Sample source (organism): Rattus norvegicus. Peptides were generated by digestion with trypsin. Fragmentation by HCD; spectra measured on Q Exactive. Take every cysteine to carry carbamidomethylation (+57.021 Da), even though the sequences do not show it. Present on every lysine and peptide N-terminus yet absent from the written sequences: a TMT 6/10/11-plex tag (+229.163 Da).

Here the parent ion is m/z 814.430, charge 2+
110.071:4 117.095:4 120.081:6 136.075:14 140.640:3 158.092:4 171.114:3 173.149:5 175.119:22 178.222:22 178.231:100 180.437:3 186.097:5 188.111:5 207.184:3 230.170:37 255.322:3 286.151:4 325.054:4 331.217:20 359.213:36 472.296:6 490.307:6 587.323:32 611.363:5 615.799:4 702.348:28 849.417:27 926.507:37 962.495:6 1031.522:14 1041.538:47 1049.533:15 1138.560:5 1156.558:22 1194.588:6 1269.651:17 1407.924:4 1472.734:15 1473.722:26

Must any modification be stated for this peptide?
Modified: yes (deamidation on N3).

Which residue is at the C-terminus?
R, that is, arginine.

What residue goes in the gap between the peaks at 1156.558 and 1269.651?
Subtraction gives 113.093, which matches the residue mass of leucine or isoleucine (L/I) (113.084).

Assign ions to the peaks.
| m/z | ion |
|---|---|
| 1041.54 | y8 |
| 926.51 | y7 |
| 230.17 | tag ion |
| 359.21 | b1 |
| 587.32 | b3 |
| 702.35 | b4 |
| 849.42 | b5 |
| 175.12 | y1 |
| 1156.56 | y9 |
| 331.22 | a1 |
| 1269.65 | y10 |
| 1049.53 | b7 |
| 1031.52 | b7-H2O |
| 136.08 | imm Y |
| 962.50 | b6 |
| 120.08 | imm F |
| 472.30 | b2 |
| 1194.59 | b8-H2O |
| 1138.56 | y9-H2O |
| 286.15 | y2-NH3 |
| 158.09 | y1-NH3 |

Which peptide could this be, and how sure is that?
ELN[+0.9840]DFISYLQR - 99%

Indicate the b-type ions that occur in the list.
b1, b2, b3, b4, b5, b6 and b7.